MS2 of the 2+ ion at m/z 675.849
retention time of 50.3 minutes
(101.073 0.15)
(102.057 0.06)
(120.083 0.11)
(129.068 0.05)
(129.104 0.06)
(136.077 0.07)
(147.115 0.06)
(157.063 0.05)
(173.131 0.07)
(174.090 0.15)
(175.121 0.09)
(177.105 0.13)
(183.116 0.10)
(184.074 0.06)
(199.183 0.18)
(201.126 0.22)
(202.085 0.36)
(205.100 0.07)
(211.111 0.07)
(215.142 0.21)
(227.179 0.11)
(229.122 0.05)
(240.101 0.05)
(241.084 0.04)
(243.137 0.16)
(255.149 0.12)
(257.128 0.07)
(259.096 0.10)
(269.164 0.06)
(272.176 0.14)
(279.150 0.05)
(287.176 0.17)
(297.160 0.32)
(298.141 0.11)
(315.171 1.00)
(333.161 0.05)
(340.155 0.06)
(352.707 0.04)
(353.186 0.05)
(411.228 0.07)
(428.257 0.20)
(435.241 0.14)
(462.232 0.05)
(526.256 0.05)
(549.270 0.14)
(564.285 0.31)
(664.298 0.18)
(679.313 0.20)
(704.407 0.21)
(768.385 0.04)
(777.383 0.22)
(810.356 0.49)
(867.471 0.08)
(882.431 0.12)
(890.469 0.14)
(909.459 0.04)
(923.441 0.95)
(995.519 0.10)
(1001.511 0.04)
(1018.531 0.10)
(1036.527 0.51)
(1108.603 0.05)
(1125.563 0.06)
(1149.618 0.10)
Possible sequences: {"NSLIIMDEYPR": "50%", "NSLLIMDEYPR": "50%"}
Ion assignments for the leading candidate:
- 102.057: imm(E)
- 136.077: imm(Y)
- 173.131: internal SL-CO
- 174.090: a2
- 175.121: y1
- 183.116: internal SL-H2O
- 184.074: b2-H2O
- 199.183: internal LI-CO
- 201.126: internal SL
- 202.085: b2
- 227.179: internal LI
- 255.149: y2-NH3
- 272.176: y2
- 287.176: a3
- 297.160: b3-H2O
- 298.141: b3-NH3
- 315.171: b3
- 411.228: b4-NH3
- 428.257: b4
- 435.241: y3
- 564.285: y4
- 679.313: y5
- 810.356: y6
- 923.441: y7
- 1036.527: y8
- 1149.618: y9

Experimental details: The sample: material: bacterial cells; medium: meat simulation medium; time: exponential growth phase. Protein digestion was performed with trypsin. Fragmentation by HCD; spectra measured on Q Exactive HF-X.